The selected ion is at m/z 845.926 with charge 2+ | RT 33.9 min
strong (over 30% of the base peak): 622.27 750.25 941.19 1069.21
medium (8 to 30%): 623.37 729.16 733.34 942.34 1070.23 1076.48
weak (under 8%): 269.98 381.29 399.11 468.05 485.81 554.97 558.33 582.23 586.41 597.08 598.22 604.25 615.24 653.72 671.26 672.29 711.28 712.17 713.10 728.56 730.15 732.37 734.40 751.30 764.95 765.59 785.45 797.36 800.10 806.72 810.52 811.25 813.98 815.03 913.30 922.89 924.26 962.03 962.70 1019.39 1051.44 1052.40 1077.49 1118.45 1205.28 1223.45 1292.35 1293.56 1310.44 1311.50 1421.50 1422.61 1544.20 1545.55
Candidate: (cam)-LVESEGGLVQPGSSM(ox)K
Est. probability: 0.75
Explained peaks: 399.11 [b3], 597.08 [b5-H2O], 598.22 [b5-H2O+i], 604.25 [y6-H2O], 615.24 [b5], 622.27 [y6], 623.37 [y6+i], 672.29 [b6], 729.16 [b7], 730.15 [b7+i], 733.34 [y7-NH3], 734.40 [y7-NH3+i], 750.25 [y7], 751.30 [y7+i], 913.30 [a9], 941.19 [b9], 942.34 [b9+i], 1019.39 [y10], 1051.44 [b10-H2O], 1069.21 [b10], 1070.23 [b10+i], 1076.48 [y11], 1077.49 [y11+i], 1223.45 [b12], 1421.50 [y14], 1422.61 [y14+i]

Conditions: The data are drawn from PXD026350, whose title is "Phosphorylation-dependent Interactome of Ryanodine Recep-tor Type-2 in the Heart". Source organism: Mus musculus. Sample conditions: material: heart ventricle lysate. Cleaved with trypsin. Note that the data were acquired on LTQ Orbitrap Discovery with CID fragmentation. Fragment m/z values are accurate only to about 0.5.